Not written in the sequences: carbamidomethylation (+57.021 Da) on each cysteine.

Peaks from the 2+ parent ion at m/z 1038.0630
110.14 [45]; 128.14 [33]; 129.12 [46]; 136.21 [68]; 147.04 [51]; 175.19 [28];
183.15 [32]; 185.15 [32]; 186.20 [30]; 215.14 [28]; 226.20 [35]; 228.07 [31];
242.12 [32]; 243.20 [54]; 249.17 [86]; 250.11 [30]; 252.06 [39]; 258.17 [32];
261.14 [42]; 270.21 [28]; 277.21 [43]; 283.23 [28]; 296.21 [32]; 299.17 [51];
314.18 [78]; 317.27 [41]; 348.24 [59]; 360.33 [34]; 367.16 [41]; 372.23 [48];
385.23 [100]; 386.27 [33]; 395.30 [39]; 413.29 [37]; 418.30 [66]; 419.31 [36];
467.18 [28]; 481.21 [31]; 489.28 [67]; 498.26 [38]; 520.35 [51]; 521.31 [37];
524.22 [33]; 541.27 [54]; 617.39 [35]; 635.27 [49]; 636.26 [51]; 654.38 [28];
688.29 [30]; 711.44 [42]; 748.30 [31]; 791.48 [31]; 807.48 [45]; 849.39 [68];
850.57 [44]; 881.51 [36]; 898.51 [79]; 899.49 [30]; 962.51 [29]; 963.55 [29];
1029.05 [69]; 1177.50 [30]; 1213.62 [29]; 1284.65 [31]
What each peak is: 898.51: y9, 314.18: b3, 1029.05: p-H2O++, 489.28: y5, 418.30: y4, 243.20: b2, 541.27: b5, 147.04: y1, 299.17: y3-H2O, 129.12: y1-H2O, 110.14: imm H, 711.44: y14++, 317.27: y3, 413.29: b4, 881.51: y17++ or y9-NH3, 617.39: y6, 524.22: b5-NH3, 1284.65: y13, 791.48: b7, 1177.50: b11, 688.29: y7, 899.49: y9 isotope, 1213.62: y12, 654.38: b6, 215.14: a2
Candidates, best first:
1. ELAVQIHADAEPLAQATGLK (very high)
Mods: none
Calculated mass: 2074.1059 Da
Precursor neutral mass: 2074.111 Da
Order not shown by the fragments: E1-L2, D9-E11, P12-L13, G18-L19

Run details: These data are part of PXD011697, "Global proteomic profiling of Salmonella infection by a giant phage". The biological material was derived from Salmonella phage SPN3US. Conditions of this sample: material: cells; medium: M9CA medium with glucose. Protein digestion was performed with trypsin. Mass spectrometer used: Orbitrap Fusion Lumos. MS2 resolution: low (0.5 m/z tolerance).